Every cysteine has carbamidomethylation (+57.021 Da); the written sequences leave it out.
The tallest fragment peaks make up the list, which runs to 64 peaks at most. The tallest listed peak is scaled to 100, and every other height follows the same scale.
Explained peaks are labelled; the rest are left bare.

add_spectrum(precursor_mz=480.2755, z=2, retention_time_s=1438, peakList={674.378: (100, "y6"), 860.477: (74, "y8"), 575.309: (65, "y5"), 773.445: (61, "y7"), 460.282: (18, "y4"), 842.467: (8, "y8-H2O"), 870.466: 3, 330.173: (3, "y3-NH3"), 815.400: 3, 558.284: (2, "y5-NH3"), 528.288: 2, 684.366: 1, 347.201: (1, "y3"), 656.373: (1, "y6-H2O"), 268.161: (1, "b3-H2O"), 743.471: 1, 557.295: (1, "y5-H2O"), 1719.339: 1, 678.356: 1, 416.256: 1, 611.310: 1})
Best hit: VSVVDLTAR
Confidence in the match: 0.99
Monoisotopic mass: 958.5447 Da
Mass error: -8.6 ppm
Cleavages seen: 6 of 8
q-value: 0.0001
Species: Periconia digitata
Observed mass: 958.536 Da
Termini: one end was not made by the enzyme

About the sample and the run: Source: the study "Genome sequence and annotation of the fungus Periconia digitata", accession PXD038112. Sample origin: Periconia digitata. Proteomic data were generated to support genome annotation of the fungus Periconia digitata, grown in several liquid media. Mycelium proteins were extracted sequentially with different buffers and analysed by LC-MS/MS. Digestion of the proteins employed trypsin. The instrument in this experiment was timsTOF Pro.